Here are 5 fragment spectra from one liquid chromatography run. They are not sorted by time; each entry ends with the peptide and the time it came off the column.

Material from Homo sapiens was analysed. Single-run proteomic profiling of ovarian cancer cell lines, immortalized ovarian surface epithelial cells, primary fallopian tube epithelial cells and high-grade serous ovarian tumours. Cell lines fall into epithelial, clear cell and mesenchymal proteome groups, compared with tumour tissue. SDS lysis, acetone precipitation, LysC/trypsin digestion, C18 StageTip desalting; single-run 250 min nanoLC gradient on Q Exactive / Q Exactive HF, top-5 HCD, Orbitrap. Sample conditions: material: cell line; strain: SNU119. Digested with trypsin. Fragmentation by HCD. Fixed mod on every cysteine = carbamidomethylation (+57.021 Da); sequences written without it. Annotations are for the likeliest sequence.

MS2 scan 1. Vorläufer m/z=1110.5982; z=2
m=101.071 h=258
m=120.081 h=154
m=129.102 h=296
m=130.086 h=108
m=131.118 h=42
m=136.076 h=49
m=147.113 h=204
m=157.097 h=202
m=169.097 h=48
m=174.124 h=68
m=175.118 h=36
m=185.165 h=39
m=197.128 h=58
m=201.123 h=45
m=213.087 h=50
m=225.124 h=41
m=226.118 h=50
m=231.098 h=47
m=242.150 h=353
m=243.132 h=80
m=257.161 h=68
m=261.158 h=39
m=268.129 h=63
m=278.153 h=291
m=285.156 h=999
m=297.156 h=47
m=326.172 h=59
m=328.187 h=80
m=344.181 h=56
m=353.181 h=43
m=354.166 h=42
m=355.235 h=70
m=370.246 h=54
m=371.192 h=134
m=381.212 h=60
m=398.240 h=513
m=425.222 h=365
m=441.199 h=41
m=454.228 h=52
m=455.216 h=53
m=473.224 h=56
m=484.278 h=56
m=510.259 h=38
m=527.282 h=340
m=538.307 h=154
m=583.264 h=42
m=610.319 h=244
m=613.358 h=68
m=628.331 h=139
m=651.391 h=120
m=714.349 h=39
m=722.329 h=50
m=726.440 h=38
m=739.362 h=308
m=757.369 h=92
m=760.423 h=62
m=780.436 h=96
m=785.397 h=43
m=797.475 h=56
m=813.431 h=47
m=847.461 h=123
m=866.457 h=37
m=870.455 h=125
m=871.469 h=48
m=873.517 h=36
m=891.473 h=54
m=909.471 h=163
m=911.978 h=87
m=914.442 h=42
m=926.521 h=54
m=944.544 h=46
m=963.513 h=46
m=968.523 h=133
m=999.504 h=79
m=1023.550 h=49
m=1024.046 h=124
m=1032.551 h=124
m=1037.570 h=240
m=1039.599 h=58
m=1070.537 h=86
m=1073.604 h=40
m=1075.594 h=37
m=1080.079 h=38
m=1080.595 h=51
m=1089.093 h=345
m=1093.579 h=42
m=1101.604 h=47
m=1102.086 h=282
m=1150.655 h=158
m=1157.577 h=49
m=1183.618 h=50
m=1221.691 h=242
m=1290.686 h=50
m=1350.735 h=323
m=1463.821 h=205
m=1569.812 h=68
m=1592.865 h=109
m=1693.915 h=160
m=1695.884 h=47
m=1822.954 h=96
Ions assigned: 101.07: imm. Q; 120.08: imm. F; 129.10: a1; 130.09: y1-17; 147.11: y1; 157.10: b1; 213.09: int ET-18; 225.12: int LE-18; 231.10: int ET; 242.15: int QL; 243.13: int LE; 257.16: a2; 261.16: int LF; 268.13: b2-17; 278.15: y2; 285.16: b2; 326.17: int LET-18; 344.18: int LET; 353.18: int QLE-18; 370.25: a3; 371.19: int QLE; 381.21: b3-17; 398.24: b3; 425.22: y3; 473.22: int LETE; 510.26: b4-17; 527.28: b4; 538.31: y4; 610.32: b5-18; 628.33: b5; 651.39: y5; 739.36: b6-18; 757.37: b6; 780.44: y6; 785.40: b13(2+); 847.46: y14(2+); 870.46: b7; 891.47: y7-18; 909.47: y7; 911.98: y15(2+); 963.51: b16-17(2+); 968.52: y16(2+); 999.50: b8; 1023.55: y17-18(2+); 1024.05: y17-17(2+); 1032.55: y17(2+); 1037.57: y8; 1070.54: b9; 1102.09: prec-17(2+); 1150.66: y9; 1183.62: b10; 1221.69: y10; 1350.74: y11; 1463.82: y12; 1569.81: b13; 1592.87: y13; 1693.92: y14; 1822.95: y15
Best hit: [Carbamyl]-LQLETEIEALKEELLFMK [near certain]
RT: 253.1 min

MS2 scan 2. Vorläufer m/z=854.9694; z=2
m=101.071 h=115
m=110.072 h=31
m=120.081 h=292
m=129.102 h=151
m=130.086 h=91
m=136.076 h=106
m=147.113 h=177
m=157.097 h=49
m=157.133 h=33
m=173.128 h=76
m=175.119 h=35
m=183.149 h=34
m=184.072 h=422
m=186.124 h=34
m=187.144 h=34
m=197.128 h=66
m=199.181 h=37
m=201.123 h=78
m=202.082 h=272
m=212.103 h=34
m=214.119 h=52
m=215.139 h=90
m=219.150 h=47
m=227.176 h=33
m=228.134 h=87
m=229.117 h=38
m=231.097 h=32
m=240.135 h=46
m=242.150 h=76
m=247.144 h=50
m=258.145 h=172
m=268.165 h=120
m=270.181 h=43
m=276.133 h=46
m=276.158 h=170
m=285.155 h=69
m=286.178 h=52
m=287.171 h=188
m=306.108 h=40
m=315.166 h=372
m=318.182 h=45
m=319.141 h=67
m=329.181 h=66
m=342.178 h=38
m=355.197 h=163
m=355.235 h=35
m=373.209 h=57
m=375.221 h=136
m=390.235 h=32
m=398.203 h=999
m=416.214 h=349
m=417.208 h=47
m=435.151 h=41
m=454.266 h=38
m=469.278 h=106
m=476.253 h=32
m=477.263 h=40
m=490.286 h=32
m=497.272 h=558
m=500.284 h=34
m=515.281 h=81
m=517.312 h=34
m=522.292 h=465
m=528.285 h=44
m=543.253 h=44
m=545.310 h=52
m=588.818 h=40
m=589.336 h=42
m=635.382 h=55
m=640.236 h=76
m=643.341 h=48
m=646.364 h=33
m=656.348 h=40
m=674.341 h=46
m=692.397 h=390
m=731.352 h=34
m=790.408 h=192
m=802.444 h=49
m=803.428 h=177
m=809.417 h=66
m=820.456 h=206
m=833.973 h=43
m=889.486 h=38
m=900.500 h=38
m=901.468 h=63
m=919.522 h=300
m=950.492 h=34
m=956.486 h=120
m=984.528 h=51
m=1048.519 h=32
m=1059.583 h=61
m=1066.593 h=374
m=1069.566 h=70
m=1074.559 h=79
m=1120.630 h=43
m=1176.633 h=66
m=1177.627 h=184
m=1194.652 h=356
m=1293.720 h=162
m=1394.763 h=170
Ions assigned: 101.07: imm. Q; 120.08: imm. F; 129.10: y1-18; 130.09: y1-17; 147.11: y1; 173.13: int TV-28; 184.07: b2-18; 187.14: int LT-28; 197.13: int LT-18; 201.12: int TV; 202.08: b2; 215.14: int LT; 219.15: int FV-28; 228.13: int VQ; 229.12: int VE; 247.14: int FV; 258.15: y2-18; 268.17: int ALT-18; 276.13: int QF; 276.16: y2; 285.16: int VQG; 286.18: int ALT; 287.17: a3; 315.17: b3; 318.18: int GIF; 329.18: int TVQ; 375.22: y3; 398.20: b4-18; 416.21: b4; 476.25: int TVQF; 497.27: b5-18; 515.28: b5; 522.29: y4; 588.82: y10-18(2+); 635.38: y5; 643.34: b6; 692.40: y6; 790.41: b7; 802.44: y7-18; 803.43: y7-17; 820.46: y7; 889.49: b8; 919.52: y8; 1066.59: y9; 1074.56: b10; 1176.63: y10-18; 1177.63: y10-17; 1194.65: y10; 1293.72: y11; 1394.76: y12
Best hit: [Carbamyl]-SALTVQFVQGIFVEK [near certain]
RT: 248.7 min

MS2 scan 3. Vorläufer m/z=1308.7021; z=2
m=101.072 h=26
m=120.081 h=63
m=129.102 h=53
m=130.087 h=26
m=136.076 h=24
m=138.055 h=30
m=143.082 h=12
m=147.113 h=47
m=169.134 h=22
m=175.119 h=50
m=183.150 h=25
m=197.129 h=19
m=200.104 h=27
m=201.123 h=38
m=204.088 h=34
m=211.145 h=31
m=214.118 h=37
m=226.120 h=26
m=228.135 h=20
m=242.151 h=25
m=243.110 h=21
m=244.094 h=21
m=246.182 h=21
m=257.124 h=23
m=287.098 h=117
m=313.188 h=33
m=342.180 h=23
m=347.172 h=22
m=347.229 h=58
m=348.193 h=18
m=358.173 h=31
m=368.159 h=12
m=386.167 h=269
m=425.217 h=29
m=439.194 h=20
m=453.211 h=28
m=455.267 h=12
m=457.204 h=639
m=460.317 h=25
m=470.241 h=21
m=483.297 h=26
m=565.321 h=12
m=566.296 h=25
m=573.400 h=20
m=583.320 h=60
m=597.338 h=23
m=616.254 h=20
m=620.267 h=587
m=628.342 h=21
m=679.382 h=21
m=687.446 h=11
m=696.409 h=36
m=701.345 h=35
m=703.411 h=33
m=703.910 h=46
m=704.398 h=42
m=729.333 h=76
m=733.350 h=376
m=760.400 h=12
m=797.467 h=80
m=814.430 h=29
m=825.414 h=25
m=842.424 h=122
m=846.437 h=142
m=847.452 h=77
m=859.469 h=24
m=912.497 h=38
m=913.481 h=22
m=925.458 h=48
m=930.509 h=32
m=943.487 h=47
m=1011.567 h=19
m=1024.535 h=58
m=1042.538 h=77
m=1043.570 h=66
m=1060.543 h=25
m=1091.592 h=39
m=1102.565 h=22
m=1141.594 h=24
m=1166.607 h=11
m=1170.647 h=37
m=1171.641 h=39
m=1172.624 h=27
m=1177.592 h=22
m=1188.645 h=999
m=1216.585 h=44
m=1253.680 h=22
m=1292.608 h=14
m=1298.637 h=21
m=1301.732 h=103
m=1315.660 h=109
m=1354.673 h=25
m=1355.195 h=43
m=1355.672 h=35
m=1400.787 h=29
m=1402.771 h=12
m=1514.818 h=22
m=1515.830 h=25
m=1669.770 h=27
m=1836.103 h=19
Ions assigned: 101.07: imm. Q; 120.08: imm. F; 129.10: y1-18; 130.09: y1-17; 136.08: imm. Y; 147.11: y1; 183.15: int IP-28; 201.12: int TV; 211.15: int IP; 214.12: int NV; 228.14: int QV; 242.15: int IQ; 243.11: int QN; 246.18: y2; 257.12: int QQ; 287.10: b2; 342.18: int QNV; 347.23: y3; 348.19: int AYL; 358.17: a3; 368.16: b3-18; 386.17: b3; 439.19: b4-18; 455.27: int IPPF; 457.20: b4; 460.32: y4; 573.40: y5; 616.25: int PPFCN; 620.27: b5; 687.45: y6; 733.35: b6; 846.44: b7; 1091.59: y9; 1102.57: b9; 1170.65: y10-18; 1171.64: y10-18+i; 1188.65: y10; 1216.59: b10; 1298.64: b11-17; 1301.73: y11; 1315.66: b11; 1400.79: y12; 1514.82: y13; 1515.83: y13+i
Best hit: [Carbamyl]-DQVAYLIQQNVIPPFCNLLTVK [near certain]
RT: 252.7 min

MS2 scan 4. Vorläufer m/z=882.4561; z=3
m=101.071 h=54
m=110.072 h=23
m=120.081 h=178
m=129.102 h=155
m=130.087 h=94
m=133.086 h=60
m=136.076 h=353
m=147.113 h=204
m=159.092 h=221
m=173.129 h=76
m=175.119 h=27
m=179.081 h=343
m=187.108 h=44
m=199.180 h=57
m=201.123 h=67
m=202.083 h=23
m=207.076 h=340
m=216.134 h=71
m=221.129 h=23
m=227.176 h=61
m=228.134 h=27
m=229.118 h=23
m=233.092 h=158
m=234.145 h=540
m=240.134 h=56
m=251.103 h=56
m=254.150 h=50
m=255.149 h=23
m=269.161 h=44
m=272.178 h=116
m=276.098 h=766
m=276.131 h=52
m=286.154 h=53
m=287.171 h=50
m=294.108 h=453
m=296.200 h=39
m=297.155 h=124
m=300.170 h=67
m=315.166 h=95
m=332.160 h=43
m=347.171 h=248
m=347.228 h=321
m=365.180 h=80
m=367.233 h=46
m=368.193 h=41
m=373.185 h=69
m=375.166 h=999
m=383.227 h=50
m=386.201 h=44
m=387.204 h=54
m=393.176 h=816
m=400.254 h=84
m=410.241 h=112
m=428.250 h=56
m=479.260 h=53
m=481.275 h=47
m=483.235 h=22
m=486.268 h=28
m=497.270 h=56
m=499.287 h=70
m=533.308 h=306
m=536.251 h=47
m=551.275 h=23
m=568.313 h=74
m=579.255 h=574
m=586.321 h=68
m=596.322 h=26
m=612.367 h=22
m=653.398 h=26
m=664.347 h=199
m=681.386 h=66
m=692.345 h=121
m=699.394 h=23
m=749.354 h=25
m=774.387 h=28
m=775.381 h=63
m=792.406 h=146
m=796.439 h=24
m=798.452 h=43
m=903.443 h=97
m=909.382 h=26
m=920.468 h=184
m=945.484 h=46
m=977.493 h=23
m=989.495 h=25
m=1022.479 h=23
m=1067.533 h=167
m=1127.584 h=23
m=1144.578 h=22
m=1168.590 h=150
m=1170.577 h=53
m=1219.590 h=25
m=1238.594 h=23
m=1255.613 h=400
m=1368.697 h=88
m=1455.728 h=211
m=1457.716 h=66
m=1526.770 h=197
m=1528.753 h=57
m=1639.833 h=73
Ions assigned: 101.07: imm. Q; 120.08: imm. F; 129.10: y1-18; 130.09: y1-17; 136.08: imm. Y; 147.11: y1; 159.09: imm. W; 173.13: int SI-28; 179.08: a1; 187.11: int SV; 199.18: int IL-28; 201.12: int SI; 202.08: int GGS; 207.08: b1; 216.13: y2-18; 227.18: int IL; 228.13: int IGG; 234.15: y2; 272.18: int WI-28; 276.10: b2-18; 286.15: int VW; 294.11: b2; 300.17: int WI; 315.17: int IGGS; 347.23: y3; 365.18: a3; 373.19: int SVW; 375.17: b3-18; 387.20: int WIS; 393.18: b3; 486.27: int SVWI; 533.31: y4; 579.26: b4; 664.35: y5; 692.35: b5; 749.35: b6; 775.38: y6-17; 792.41: y6; 903.44: y7-17; 920.47: y7; 1067.53: y8; 1168.59: y9; 1238.59: y10-17; 1255.61: y10; 1368.70: y11; 1455.73: y12; 1526.77: y13
Best hit: [Carbamyl]-YSVWIGGSILASLSTFQQMWISK [near certain]
RT: 260.8 min

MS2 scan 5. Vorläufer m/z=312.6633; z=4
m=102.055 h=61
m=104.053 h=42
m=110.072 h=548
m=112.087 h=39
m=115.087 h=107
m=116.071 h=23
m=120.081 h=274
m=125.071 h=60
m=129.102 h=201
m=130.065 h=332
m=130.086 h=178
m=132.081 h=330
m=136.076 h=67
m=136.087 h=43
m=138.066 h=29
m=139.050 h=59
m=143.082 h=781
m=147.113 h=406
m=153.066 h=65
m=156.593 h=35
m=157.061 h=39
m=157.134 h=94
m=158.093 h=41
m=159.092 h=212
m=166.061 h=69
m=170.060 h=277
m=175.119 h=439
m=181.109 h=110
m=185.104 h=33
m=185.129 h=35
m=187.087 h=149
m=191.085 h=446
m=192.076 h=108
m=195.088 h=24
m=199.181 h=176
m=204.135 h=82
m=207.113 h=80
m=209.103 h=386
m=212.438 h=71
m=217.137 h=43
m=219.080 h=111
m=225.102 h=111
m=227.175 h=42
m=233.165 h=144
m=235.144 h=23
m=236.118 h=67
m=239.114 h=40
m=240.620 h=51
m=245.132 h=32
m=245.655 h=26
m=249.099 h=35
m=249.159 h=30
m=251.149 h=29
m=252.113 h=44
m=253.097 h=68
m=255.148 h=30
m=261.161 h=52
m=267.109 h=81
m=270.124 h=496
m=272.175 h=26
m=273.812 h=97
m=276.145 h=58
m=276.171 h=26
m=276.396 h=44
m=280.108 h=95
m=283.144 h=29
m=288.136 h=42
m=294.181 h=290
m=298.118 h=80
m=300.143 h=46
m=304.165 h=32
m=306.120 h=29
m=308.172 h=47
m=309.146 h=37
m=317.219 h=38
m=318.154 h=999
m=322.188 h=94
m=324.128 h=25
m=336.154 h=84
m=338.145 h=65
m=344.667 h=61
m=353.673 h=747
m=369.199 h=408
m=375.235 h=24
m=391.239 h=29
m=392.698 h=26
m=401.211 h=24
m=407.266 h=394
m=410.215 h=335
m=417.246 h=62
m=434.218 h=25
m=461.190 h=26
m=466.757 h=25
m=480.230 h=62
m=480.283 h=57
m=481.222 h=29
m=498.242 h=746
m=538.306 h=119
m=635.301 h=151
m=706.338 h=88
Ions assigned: 102.06: a1; 110.07: imm. H; 112.09: imm. R-17; 156.59: y2(2+); 158.09: y1-17; 159.09: imm. W; 175.12: y1; 185.10: y3(2+); 212.44: y5(3+); 236.12: y6(3+); 240.62: y4-18(2+); 273.81: y7(3+); 288.14: a2; 298.12: b2-18; 306.12: int HEG-18; 309.15: y5-18(2+); 318.15: y5(2+); 322.19: int LAH; 324.13: int HEG; 338.15: int AHE; 344.67: y6-18(2+); 353.67: y6(2+); 369.20: y3; 410.22: y7(2+); 461.19: int HEGH; 466.76: y8(2+); 480.23: y4-18; 498.24: y4; 635.30: y5; 706.34: y6
Best hit: EWLLAHEGHR [near certain]
RT: 87.1 min